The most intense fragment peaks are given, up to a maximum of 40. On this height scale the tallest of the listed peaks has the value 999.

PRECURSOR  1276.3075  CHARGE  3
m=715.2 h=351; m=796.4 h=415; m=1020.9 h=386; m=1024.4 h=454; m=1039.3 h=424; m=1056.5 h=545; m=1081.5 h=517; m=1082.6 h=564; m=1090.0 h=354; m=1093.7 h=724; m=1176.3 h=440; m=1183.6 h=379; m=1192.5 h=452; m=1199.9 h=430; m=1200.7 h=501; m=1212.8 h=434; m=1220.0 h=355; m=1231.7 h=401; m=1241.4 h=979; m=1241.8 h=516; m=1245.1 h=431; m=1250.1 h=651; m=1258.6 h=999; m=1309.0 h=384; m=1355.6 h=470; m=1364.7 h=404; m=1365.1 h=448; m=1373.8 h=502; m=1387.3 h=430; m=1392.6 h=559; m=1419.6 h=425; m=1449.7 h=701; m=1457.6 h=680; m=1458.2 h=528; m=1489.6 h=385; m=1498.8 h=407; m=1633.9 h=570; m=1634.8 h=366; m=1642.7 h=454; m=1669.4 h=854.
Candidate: ATLVSGDGIVSNELASIAGDAVAGTLN[+0.9840]TFGPDPTANPANK
Estimated confidence: 40%
Other possibilities: ATLVSGDGIVSNELASIAGDAVAGTLNTFGPDPTANPANK selected as M+1 (confidence 10%)
Measured neutral mass: 3825.901 Da
Identified fragments for the first candidate: y7 = 715.2, y10 = 1024.4, y11 = 1081.5, y25^2 = 1200.7, y30^2 = 1457.6, b22^2 = 1020.9, b23^2 = 1056.5, b26^2 = 1192.5, b27^2 = 1250.1, b29^2 = 1373.8, b35^2 = 1642.7

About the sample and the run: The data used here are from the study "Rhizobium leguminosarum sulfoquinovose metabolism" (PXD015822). This sample is of Rhizobium cf. leguminosarum origin. Experimental condition: material: whole cell lysate; treatment: sulfoquinovose. The protease here was trypsin. Instrument: LTQ Orbitrap Elite, CID. Fragment tolerance: 0.5 m/z.